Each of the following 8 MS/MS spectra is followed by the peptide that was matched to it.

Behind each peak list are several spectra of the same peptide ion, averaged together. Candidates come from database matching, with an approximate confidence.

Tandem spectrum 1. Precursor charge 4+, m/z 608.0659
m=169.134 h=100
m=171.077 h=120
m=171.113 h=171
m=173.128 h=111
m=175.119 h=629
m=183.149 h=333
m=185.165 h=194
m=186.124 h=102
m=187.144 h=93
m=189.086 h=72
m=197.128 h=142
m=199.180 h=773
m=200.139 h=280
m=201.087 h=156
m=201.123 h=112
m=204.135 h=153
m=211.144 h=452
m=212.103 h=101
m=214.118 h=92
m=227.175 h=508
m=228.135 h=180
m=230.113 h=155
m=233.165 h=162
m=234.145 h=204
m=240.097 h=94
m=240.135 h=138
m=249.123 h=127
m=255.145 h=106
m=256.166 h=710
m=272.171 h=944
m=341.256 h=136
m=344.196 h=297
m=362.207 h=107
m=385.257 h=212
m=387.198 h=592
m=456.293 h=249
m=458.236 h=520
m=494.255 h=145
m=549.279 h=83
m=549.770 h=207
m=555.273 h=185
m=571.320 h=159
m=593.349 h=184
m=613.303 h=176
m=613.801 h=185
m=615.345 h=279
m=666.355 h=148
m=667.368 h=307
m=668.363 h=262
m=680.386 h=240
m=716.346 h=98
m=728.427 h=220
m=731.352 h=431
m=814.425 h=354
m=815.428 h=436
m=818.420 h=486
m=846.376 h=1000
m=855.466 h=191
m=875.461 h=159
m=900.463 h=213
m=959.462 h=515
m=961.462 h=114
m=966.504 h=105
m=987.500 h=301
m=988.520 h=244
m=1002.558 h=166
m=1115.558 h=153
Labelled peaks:
* 175.12 = y1
* 272.17 = y2
* 385.26 = y3
* 456.29 = y4
* 593.35 = y5
* 680.39 = y6
* 900.46 = y8
* 987.50 = y9
* 494.26 = y9 2+
* 1115.56 = y10
* 716.35 = y13 2+
* 227.18 = b2
* 255.15 = y2-NH3
* 549.28 = y10-H2O 2+
* 549.77 = y10-NH3 2+
* 613.30 = y11-H2O 2+
* 613.80 = y11-NH3 2+
* 667.37 = b7-H2O
* 668.36 = b7-NH3
* 199.18 = a2
* 988.52 = y9 M+1
Top candidate: LLVNTGSLAESTQQSGYSHAIPR
P(correct): 0.99
Elemental formula: C104H169N31O36

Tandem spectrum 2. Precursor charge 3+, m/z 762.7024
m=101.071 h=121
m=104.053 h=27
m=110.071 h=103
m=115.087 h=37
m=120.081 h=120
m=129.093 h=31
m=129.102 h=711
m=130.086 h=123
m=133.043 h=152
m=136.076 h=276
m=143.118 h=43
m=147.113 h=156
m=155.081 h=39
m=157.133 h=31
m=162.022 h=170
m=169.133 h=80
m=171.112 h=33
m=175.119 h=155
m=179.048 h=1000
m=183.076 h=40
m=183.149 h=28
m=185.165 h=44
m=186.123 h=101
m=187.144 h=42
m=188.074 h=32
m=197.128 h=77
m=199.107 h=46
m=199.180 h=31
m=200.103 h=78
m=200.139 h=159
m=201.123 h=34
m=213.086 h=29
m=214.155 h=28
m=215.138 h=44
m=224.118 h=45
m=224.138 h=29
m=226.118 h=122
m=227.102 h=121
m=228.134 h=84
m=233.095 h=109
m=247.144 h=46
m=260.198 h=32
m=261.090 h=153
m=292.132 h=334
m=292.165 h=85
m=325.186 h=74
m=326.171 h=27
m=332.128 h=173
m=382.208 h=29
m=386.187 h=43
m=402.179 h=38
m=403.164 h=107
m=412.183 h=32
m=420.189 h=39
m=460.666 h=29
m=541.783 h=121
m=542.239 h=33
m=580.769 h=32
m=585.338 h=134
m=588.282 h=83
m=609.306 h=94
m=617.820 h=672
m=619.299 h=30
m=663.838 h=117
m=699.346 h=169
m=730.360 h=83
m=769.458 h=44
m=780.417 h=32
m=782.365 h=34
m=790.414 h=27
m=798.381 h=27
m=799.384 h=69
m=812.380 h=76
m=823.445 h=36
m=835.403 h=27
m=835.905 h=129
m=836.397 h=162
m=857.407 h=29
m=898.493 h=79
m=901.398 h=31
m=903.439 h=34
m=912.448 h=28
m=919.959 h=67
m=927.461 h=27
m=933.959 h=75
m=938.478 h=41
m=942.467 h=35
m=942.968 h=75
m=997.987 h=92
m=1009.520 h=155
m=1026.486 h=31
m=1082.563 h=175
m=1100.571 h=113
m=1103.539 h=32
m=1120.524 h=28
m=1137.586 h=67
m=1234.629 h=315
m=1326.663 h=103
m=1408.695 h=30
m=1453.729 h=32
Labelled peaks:
* 179.05 = y1
* 292.13 = y2
* 420.19 = y3
* 942.47 = y17 2+
* 261.09 = b2
* 332.13 = b3
* 403.16 = b4
* 588.28 = b6
* 901.40 = b9
* 1453.73 = b14
* 835.91 = b16 2+
* 933.96 = b18 2+
* 997.99 = b19 2+
* 402.18 = y3-H2O
* 798.38 = b15-H2O 2+
* 233.10 = a2
* 200.10 = int AAG
* 325.19 = int PVQ
* 326.17 = int PN(+0.98)L
* 382.21 = int GPVQ
* 101.07 = imm(Q)
* 104.05 = imm(M)
* 133.04 = imm(C(cam))
* 836.40 = b16 2+ M+1
* 942.97 = y17 2+ M+1
Top candidate: MEAAGKPTDKPN(+0.98)LVC(+57.02)GPVQIC(+57.02)
P(correct): 0.99
Elemental formula: C96H160N26O32S3

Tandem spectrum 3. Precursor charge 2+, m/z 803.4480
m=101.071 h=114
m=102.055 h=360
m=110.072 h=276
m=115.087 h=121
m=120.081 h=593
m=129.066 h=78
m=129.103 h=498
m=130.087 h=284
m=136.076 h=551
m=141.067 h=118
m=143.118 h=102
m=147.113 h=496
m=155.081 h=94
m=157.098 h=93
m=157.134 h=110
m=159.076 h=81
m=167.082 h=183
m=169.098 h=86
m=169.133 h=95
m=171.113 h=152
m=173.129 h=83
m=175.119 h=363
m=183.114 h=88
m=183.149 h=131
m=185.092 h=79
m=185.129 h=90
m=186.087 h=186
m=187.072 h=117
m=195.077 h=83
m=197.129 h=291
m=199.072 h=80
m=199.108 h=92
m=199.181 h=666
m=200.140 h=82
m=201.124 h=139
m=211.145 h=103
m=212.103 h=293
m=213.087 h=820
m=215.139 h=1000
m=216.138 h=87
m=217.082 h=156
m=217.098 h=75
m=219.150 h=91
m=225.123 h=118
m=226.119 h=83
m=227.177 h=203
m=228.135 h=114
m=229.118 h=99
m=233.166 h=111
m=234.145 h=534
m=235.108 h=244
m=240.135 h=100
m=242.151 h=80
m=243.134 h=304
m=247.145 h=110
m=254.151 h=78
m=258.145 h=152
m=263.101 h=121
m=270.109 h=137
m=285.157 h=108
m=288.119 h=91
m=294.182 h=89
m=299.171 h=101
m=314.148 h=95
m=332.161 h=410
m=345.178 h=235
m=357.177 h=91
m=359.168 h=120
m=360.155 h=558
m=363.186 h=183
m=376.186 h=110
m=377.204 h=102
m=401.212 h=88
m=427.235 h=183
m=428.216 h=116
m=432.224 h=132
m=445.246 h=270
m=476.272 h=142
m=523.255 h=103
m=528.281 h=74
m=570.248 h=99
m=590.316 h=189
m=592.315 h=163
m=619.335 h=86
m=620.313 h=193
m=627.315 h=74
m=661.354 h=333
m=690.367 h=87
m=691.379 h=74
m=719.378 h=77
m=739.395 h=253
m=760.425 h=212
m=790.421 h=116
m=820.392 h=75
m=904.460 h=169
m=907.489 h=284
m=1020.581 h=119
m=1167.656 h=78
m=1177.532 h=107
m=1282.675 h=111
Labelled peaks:
* 147.11 = y1
* 234.15 = y2
* 363.19 = y3
* 476.27 = y4
* 590.32 = y5
* 661.35 = y6
* 760.43 = y7
* 907.49 = y8
* 1020.58 = y9
* 1167.66 = y10
* 1282.68 = y11
* 690.37 = y12 2+
* 227.18 = b2
* 129.10 = y1-H2O
* 130.09 = y1-NH3
* 216.14 = y2-H2O
* 345.18 = y3-H2O
* 445.25 = y8-H2O 2+
* 199.18 = a2
* 285.16 = int VAN
* 299.17 = int ANI
* 357.18 = int NIE
* 360.16 = int PN(+0.98)F
* 376.19 = int N(+0.98)FI
* 428.22 = int ANIE
* 432.22 = int FVAN
* 523.26 = int N(+0.98)FIF
* 620.31 = int PN(+0.98)FIF
* 719.38 = int PN(+0.98)FIFV
* 102.06 = imm(E)
* 120.08 = imm(F)
Top candidate: LLPN(+0.98)FIFVANIESK
P(correct): 0.99
Elemental formula: C77H120N16O21

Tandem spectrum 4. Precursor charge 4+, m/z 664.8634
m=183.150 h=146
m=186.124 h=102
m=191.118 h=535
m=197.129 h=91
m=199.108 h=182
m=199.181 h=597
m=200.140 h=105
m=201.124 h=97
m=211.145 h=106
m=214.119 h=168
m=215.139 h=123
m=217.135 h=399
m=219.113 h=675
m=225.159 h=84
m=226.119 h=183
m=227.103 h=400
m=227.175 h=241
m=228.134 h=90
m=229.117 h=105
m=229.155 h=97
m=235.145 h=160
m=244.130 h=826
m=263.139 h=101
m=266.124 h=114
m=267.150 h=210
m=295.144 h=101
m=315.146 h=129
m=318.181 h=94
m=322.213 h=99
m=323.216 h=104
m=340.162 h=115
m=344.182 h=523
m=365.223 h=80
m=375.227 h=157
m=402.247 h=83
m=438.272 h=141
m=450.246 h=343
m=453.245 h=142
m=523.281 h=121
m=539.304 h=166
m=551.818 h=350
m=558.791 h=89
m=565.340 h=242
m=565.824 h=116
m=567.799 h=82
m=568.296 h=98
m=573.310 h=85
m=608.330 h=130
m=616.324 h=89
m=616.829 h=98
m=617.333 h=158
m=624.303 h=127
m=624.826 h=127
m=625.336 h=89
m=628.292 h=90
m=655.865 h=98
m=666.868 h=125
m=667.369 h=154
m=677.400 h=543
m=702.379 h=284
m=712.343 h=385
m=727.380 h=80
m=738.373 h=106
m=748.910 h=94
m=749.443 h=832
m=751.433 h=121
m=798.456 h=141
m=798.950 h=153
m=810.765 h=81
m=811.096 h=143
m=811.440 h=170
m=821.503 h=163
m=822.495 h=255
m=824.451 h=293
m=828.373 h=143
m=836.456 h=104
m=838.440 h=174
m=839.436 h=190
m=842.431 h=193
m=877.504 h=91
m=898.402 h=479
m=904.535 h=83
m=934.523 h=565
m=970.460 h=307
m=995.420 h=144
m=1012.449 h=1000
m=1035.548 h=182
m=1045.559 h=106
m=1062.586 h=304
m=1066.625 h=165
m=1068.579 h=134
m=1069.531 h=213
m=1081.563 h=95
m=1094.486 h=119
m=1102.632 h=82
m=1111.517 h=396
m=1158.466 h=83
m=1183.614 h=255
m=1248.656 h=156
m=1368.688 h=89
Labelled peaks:
* 402.25 = y3
* 539.30 = y4
* 749.44 = y6
* 375.23 = y6 2+
* 877.50 = y7
* 934.52 = y8
* 1062.59 = y9
* 1248.66 = y10
* 624.83 = y10 2+
* 810.77 = y22 3+
* 608.33 = y22 4+
* 227.18 = b2
* 318.18 = y5-NH3 2+
* 1045.56 = y9-NH3
* 523.28 = y9-NH3 2+
* 616.32 = y10-NH3 2+
* 821.50 = b8-NH3
* 1183.61 = b22-NH3 2+
* 199.18 = a2
* 616.83 = y10-NH3 2+ M+1
* 625.34 = y10 2+ M+1
* 811.10 = y22 3+ M+1
* 811.44 = y22 3+ M+2
Top candidate: LLTGLSRPDAGDVLWQGQPLHQVR
P(correct): 0.90
Elemental formula: C118H190N36O34

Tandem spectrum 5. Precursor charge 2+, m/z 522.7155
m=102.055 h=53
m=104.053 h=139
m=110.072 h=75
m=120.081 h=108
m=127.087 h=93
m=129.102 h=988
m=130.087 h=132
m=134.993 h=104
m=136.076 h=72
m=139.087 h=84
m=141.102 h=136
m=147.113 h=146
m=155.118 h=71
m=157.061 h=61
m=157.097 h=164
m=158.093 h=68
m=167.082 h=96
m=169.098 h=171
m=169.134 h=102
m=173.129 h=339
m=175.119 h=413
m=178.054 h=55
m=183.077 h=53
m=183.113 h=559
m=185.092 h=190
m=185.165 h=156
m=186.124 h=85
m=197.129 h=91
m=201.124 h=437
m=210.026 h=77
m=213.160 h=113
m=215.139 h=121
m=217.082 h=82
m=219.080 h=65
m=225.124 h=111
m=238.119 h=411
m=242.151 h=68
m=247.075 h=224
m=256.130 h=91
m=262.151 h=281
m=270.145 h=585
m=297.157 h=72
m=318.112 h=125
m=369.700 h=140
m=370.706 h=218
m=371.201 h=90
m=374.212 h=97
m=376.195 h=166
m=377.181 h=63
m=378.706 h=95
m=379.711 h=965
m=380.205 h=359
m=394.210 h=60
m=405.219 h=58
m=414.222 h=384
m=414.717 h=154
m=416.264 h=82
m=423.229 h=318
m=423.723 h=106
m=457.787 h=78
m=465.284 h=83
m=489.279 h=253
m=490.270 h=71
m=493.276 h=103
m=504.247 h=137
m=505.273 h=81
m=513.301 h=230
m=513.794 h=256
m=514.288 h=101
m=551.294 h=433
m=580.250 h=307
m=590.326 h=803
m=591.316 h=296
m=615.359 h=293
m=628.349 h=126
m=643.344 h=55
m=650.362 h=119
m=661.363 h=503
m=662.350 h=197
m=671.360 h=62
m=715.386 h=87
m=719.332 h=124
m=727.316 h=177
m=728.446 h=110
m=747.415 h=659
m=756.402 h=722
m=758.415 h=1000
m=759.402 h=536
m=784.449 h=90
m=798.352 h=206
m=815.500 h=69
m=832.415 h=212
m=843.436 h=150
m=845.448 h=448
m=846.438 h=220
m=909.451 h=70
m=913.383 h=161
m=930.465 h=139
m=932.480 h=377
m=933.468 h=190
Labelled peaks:
* 175.12 = y1
* 262.15 = y2
* 580.25 = y5
* 727.32 = y6
* 798.35 = y7
* 913.38 = y8
* 247.08 = b2
* 318.11 = b3
* 158.09 = y1-NH3
* 219.08 = a2
* 104.05 = imm(M)
* 120.08 = imm(F)
Top candidate: MDAFGC(+57.02)TSR
P(correct): 0.90
Elemental formula: C41H65N13O15S2

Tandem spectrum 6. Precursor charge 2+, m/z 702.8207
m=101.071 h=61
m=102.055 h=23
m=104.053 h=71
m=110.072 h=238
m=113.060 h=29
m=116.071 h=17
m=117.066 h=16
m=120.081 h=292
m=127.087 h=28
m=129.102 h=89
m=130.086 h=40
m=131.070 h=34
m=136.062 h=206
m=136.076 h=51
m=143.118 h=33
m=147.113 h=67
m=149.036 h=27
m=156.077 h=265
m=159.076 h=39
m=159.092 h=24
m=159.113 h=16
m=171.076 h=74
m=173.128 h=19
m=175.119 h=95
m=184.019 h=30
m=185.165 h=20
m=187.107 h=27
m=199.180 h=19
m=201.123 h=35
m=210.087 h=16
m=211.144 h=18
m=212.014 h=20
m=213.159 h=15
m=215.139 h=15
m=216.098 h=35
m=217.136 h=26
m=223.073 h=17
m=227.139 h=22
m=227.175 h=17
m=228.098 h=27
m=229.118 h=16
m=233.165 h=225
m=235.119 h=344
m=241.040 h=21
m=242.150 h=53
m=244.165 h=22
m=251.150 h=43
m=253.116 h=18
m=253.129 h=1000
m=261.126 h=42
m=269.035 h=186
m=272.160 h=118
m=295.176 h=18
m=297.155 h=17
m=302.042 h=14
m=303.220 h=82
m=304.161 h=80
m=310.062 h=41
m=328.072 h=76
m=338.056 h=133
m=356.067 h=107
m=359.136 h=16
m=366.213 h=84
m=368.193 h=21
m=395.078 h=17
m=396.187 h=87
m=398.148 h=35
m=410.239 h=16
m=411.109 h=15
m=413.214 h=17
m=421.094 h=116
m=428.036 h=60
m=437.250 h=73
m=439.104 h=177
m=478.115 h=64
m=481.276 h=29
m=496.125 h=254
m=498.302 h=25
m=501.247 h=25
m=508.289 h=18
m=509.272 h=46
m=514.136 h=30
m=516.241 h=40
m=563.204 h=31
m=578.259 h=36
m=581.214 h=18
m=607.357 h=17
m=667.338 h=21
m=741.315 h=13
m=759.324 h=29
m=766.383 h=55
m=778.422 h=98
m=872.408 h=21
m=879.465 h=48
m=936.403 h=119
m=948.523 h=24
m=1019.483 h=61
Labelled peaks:
* 156.08 = y1
* 253.13 = y2
* 366.21 = y3
* 437.25 = y4
* 607.36 = y6
* 778.42 = y8
* 948.52 = y10
* 356.07 = b3
* 514.14 = b5
* 235.12 = y2-H2O
* 338.06 = b3-H2O
* 359.14 = b4-H3PO4
* 439.10 = b4-H2O
* 496.13 = b5-H2O
* 328.07 = a3
* 242.15 = int GIA
* 272.16 = int TGI
* 104.05 = imm(M)
* 110.07 = imm(H)
Top candidate: MGS(+79.97)TGIGNGIAIPH
P(correct): 0.95
Alternatives: MGST(+79.97)GIGNGIAIPH, probability 0.05
Elemental formula: C56H94N17O21PS

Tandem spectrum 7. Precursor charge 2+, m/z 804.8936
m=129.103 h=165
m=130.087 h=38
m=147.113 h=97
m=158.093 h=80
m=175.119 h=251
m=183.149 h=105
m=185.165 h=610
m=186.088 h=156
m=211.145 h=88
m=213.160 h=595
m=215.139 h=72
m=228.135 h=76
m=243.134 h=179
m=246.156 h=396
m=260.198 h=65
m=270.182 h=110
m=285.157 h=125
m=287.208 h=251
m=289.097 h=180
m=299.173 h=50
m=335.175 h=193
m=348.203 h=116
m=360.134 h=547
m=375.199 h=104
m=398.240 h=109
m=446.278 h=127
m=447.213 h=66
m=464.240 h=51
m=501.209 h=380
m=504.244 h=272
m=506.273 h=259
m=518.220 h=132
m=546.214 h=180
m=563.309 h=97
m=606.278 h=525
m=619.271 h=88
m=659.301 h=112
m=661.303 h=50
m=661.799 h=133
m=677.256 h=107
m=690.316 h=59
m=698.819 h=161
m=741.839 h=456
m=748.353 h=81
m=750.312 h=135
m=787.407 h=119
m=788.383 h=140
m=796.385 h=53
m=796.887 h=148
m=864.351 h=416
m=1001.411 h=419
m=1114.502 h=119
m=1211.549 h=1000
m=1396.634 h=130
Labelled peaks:
* 175.12 = y1
* 246.16 = y2
* 375.20 = y3
* 504.24 = y4
* 619.27 = y5
* 750.31 = y6
* 864.35 = y7
* 1001.41 = y8
* 501.21 = y8 2+
* 1114.50 = y9
* 1211.55 = y10
* 606.28 = y10 2+
* 1396.63 = y12
* 698.82 = y12 2+
* 748.35 = y13 2+
* 213.16 = b2
* 270.18 = b3
* 398.24 = b4
* 158.09 = y1-NH3
* 661.30 = y11-H2O 2+
* 661.80 = y11-NH3 2+
* 185.17 = a2
* 796.39 = precursor-NH3 2+
* 183.15 = int PL-CO
* 186.09 = int GQ
* 211.15 = int PL
* 285.16 = int VGQ
* 348.20 = int PLH
Top candidate: LVGQPLHNMDEEAR
P(correct): 0.99
Elemental formula: C67H109N21O23S

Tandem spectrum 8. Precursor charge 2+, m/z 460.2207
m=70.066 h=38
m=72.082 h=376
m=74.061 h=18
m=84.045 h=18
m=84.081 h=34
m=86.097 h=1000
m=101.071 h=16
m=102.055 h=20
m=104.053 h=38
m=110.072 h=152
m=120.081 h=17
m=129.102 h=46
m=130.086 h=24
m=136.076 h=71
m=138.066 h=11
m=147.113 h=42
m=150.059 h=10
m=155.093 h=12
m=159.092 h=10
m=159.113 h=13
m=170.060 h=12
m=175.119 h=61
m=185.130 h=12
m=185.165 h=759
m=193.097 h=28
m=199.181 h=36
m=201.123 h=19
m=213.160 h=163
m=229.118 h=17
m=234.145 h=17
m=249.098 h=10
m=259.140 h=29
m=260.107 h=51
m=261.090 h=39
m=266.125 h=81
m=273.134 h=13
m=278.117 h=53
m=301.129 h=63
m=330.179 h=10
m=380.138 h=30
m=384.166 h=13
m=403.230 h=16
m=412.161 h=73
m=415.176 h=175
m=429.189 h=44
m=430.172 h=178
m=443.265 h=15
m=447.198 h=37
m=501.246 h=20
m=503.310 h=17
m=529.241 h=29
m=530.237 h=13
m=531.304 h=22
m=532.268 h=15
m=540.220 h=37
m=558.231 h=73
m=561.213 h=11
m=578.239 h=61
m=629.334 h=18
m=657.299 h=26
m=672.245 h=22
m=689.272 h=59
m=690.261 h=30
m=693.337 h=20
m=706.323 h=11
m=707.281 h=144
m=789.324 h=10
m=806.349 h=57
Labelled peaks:
* 150.06 = y1
* 278.12 = y2
* 415.18 = y3
* 578.24 = y4
* 707.28 = y5
* 806.35 = y6
* 213.16 = b2
* 260.11 = y2-H2O
* 261.09 = y2-NH3
* 561.21 = y4-NH3
* 689.27 = y5-H2O
* 690.26 = y5-NH3
* 789.32 = y6-NH3
* 185.17 = a2
* 201.12 = int VE-CO
* 229.12 = int VE
* 266.13 = int HQ
* 273.13 = int YH-CO
* 301.13 = int YH
* 412.16 = int EYH-H2O
* 429.19 = int YHQ
* 430.17 = int EYH
* 529.24 = int VEYH
* 558.23 = int EYHQ
* 72.08 = imm(V)
* 84.05 = imm(E-H2O)
* 86.10 = imm(L/I)
* 101.07 = imm(Q)
* 102.06 = imm(E)
* 104.05 = imm(M)
* 110.07 = imm(H)
* 136.08 = imm(Y)
* 530.24 = int VEYH M+1
Top candidate: LVEYHQM
P(correct): 0.99
Elemental formula: C41H62N10O12S

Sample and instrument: Sample source (organism): Escherichia coli. Fragmentation mode: HCD.